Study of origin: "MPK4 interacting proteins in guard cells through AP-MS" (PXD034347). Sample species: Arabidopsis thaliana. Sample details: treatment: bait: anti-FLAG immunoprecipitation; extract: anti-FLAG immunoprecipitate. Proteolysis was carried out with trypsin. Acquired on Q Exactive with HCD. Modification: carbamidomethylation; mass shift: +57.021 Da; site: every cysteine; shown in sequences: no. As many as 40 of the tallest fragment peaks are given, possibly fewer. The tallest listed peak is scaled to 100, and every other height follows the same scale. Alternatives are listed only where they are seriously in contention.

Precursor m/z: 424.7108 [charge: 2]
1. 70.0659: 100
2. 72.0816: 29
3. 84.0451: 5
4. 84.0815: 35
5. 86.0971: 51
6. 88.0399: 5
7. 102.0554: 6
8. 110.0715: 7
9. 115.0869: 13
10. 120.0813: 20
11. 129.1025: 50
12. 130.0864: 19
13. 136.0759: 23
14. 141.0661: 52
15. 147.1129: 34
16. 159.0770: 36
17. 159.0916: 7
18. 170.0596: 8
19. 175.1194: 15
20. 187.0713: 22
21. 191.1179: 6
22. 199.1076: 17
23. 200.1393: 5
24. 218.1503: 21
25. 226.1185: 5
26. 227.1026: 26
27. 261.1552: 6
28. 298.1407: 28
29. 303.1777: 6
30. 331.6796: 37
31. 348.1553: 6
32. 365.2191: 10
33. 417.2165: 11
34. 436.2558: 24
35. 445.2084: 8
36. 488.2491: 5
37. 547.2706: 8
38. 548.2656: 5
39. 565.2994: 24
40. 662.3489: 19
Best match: ADPEAFAK [0.99]
Modifications: none; Molecular formula: C38H57N9O13; Mass error: -0.6 ppm; Share of listed intensity explained: 68%; Bonds covered: 6 of 7; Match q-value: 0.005; Neutral mass: 847.407 Da; Order not fixed by the main ion series: A1-D2
Peak labels:
1. 70.0659: 100 [imm. P]
2. 72.0816: 29 [none]
3. 84.0451: 5 [imm. E-H2O]
4. 84.0815: 35 [imm. K-NH3]
5. 86.0971: 51 [none]
6. 88.0399: 5 [imm. D]
7. 102.0554: 6 [imm. E]
8. 110.0715: 7 [none]
9. 115.0869: 13 [none]
10. 120.0813: 20 [imm. F]
11. 129.1025: 50 [y1-H2O]
12. 130.0864: 19 [y1-NH3]
13. 136.0759: 23 [none]
14. 141.0661: 52 [none]
15. 147.1129: 34 [y1]
16. 159.0770: 36 [a2]
17. 159.0916: 7 [none]
18. 170.0596: 8 [none]
19. 175.1194: 15 [none]
20. 187.0713: 22 [b2]
21. 191.1179: 6 [none]
22. 199.1076: 17 [int PE-CO]
23. 200.1393: 5 [y2-H2O]
24. 218.1503: 21 [y2]
25. 226.1185: 5 [none]
26. 227.1026: 26 [int PE]
27. 261.1552: 6 [none]
28. 298.1407: 28 [int PEA]
29. 303.1777: 6 [none]
30. 331.6796: 37 [y6++]
31. 348.1553: 6 [int EAF]
32. 365.2191: 10 [y3]
33. 417.2165: 11 [none]
34. 436.2558: 24 [y4]
35. 445.2084: 8 [int PEAF]
36. 488.2491: 5 [none]
37. 547.2706: 8 [none]
38. 548.2656: 5 [none]
39. 565.2994: 24 [y5]
40. 662.3489: 19 [y6]